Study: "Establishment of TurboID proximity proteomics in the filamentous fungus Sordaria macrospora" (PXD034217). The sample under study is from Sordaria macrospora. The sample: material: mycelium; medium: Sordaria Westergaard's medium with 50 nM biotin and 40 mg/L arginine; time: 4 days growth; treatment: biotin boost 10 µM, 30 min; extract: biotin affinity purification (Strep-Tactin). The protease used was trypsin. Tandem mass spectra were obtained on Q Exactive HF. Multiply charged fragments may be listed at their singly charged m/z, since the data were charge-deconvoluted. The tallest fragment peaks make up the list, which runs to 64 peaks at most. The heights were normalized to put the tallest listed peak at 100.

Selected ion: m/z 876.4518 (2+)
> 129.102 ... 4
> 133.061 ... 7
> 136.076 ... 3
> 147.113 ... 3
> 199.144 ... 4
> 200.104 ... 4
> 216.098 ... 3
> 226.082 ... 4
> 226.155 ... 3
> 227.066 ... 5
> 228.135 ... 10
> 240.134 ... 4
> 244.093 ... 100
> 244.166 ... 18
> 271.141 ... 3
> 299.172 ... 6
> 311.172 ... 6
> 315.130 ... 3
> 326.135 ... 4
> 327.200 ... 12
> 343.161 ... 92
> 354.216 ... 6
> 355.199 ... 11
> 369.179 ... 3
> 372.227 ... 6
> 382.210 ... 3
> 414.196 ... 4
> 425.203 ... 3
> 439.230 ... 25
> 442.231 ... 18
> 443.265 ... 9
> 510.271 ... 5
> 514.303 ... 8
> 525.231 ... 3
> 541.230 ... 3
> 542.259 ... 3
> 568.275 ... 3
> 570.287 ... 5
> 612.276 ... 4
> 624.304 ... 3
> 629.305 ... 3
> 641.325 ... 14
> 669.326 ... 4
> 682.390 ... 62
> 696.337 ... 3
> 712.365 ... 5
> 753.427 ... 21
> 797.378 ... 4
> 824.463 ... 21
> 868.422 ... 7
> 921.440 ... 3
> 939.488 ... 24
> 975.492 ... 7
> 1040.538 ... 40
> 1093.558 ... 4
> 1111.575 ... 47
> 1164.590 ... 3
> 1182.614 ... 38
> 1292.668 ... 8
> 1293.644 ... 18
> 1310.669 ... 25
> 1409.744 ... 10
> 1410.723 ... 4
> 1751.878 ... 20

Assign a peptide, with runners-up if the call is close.
DQVVQAATDAAPAAAQPK
Posterior probability: 0.99
Alternative assignments: nothing close

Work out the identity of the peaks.
y1-H2O+ (129.102), y1+ (147.113), internal VV (199.144), internal QA (200.104), a2+ (216.098), b2-H2O+ (226.082), y2-H2O+ (226.155), b2-NH3+ (227.066), internal QV (228.135), internal AAP (240.134), b2+ (244.093), y2+ (244.166), internal QAA (271.141), internal VQA (299.172), internal AAPA (311.172), b3-NH3+ (326.135), b3+ (343.161), y3-H2O+ (354.216), y3-NH3+ (355.199), y3+ (372.227), b4-NH3+ (425.203), internal PAAAQ (439.230), b4+ (442.231), y4+ (443.265), y5+ (514.303), b5+ (570.287), b6-NH3+ (624.304), b6+ (641.325), y7+ (682.390), b7+ (712.365), y8+ (753.427), y9+ (824.463), y10+ (939.488), y11+ (1040.538), y12-H2O+ (1093.558), y12+ (1111.575), y13+ (1182.614), y14-H2O+ (1292.668), y14-NH3+ (1293.644), y14+ (1310.669), y15+ (1409.744)

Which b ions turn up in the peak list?
b2, b3, b4, b5, b6 and b7.